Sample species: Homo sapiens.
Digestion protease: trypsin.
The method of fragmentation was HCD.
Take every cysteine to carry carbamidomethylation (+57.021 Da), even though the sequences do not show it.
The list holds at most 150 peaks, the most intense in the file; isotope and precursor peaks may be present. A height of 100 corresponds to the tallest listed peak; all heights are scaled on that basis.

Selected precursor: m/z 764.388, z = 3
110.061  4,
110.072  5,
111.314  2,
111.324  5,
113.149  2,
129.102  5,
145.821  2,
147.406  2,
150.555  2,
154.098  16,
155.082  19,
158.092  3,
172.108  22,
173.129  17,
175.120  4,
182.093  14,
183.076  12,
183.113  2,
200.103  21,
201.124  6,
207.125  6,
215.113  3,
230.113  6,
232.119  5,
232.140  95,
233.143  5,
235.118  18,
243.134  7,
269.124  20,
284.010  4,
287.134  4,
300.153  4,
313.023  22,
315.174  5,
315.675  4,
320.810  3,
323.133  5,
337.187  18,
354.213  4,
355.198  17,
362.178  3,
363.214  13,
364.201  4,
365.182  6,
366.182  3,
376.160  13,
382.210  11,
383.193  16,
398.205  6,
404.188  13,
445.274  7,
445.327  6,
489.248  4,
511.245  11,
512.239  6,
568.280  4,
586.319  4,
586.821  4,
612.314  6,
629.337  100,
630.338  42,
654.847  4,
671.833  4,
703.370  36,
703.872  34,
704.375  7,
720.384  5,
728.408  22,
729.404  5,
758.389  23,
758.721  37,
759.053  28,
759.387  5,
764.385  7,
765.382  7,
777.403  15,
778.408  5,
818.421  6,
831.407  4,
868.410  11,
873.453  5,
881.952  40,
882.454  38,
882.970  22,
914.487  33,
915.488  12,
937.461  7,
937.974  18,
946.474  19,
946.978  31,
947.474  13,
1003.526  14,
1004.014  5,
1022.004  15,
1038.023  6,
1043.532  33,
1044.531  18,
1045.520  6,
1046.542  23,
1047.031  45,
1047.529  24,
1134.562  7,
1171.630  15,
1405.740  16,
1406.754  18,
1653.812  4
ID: QASLEGATQPHKEWVPKGDGR
Probability: 0.99
Close rivals: n/a
Modified residues: none; Chemical formula: C99H155N31O32; Calculated mass: 2290.1454 Da; Explained intensity: 76%; Backbone bonds with an ion: 14 of 20; Protein: Omega-hydroxyceramide transacylase (PNPLA1, Q8N8W4); Protein's organism: Homo sapiens; Order taken from the database: Q1-A2, G6-Q9, P16-K17, G18-D19
Fragment matches: 110.072 imm. H | 158.092 y(1)-NH3 | 172.108 a(2) | 173.129 SL-CO internal | 175.120 y(1) | 182.093 b(2)-H2O | 183.076 b(2)-NH3 | 183.113 SL-H2O internal | 200.103 b(2) | 201.124 SL internal | 207.125 PH-CO internal | 215.113 y(2)-NH3 | 230.113 TQ internal | 232.140 y(2) | 233.143 y(2) iso1 | 235.118 PH internal | 243.134 LE internal | 269.124 b(3)-H2O | 287.134 b(3) | 315.174 y(6)^2 | 315.675 y(6)^2 iso1 | 363.214 PHK internal | 382.210 b(4)-H2O | 383.193 b(4)-NH3 | 398.205 ATQP internal | 404.188 y(4) | 511.245 b(5)-H2O | 512.239 b(5)-NH3 | 568.280 b(6)-H2O | 586.319 y(10)^2 | 586.821 y(10)^2 iso1 | 612.314 y(6)-NH3 | 629.337 y(6) | 630.338 y(6) iso1 | 654.847 y(11)^2 | 703.370 y(12)^2 | 703.872 y(12)^2 iso1 | 704.375 y(12)^2 iso2 | 728.408 y(7) | 758.389 p-H2O^3 | 758.721 p-NH3^3 | 759.053 p-NH3^3 iso1 | 759.387 p-NH3^3 iso2 | 777.403 PHKEWV internal | 778.408 PHKEWV internal iso1 | 868.410 b(9)-H2O | 873.453 y(16)-NH3^2 | 881.952 y(16)^2 | 882.454 y(16)^2 iso1 | 914.487 y(8) | 915.488 y(8) iso1 | 937.461 y(17)-H2O^2 | 937.974 y(17)-NH3^2 | 946.474 y(17)^2 | 946.978 y(17)^2 iso1 | 947.474 y(17)^2 iso2 | 1022.004 b(19)-NH3^2 | 1038.023 y(19)-NH3^2 | 1043.532 y(9) | 1044.531 y(9) iso1 | 1046.542 y(19)^2 | 1171.630 y(10) | 1405.740 y(12) | 1406.754 y(12) iso1